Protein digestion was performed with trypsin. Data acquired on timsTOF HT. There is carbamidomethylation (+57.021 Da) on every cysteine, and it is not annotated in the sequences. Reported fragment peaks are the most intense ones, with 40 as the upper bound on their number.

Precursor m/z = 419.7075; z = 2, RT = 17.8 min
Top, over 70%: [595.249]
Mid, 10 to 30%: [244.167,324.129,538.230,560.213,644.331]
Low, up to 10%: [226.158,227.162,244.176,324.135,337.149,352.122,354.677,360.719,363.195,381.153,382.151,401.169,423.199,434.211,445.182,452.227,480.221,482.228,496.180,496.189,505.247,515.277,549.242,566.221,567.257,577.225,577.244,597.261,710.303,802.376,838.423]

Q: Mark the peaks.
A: 244.167 y2 +PK, 644.331 y6, 324.129 b3 +GHE, 381.153 b4 +G, 480.221 b5 +V, 595.249 b6 +D, 226.158 y2-H2O, 577.244 b6-H2O, 452.227 a5, 567.257 a6, 401.169 int(EGVD), 423.199 int(HEGV)

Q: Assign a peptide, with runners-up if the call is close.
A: GHEGVDPK
Chance of being right: 99%

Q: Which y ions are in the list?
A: y2 and y6.

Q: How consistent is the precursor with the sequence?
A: +2.8 ppm, based on a calculated m/z of 419.7063.